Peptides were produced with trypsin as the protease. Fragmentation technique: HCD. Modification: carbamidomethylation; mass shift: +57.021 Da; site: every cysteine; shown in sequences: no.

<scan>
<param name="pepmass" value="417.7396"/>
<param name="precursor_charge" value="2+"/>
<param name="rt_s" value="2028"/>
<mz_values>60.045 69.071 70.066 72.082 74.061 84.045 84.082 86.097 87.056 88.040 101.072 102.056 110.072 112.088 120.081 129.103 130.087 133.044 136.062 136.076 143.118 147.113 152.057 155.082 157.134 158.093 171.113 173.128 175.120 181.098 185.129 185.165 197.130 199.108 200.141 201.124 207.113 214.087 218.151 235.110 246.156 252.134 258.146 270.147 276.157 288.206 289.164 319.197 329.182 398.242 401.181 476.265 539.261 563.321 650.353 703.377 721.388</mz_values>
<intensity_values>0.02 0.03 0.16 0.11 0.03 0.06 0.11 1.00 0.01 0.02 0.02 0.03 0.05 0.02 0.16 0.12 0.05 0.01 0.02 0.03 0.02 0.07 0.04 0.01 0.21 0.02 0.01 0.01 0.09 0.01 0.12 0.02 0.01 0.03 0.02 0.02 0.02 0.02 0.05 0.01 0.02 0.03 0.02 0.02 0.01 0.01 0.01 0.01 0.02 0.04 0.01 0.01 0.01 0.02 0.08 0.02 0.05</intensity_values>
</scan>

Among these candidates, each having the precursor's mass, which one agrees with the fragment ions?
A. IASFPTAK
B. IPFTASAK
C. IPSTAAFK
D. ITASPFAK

Candidate A. The b and y ions that match come to 7 for A, 3 for B, 2 for C and 3 for D.

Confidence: 99%
Fragment annotation: 60.045 is imm S; 70.066 is imm P; 74.061 is imm T; 84.082 is imm K-NH3; 86.097 is imm L/I; 120.081 is imm F; 129.103 is y1-H2O; 130.087 is y1-NH3; 147.113 is y1; 157.134 is a2; 171.113 is internal PT-CO; 181.098 is internal PT-H2O; 185.129 is b2; 199.108 is internal PT; 200.141 is y2-H2O; 201.124 is y2-NH3; 207.113 is internal SF-CO; 218.151 is y2; 235.110 is internal SF; 252.134 is internal PTA-H2O; 270.147 is internal PTA; 319.197 is y3; 398.242 is y4-H2O; 563.321 is y5; 650.353 is y6; 703.377 is y7-H2O; 721.388 is y7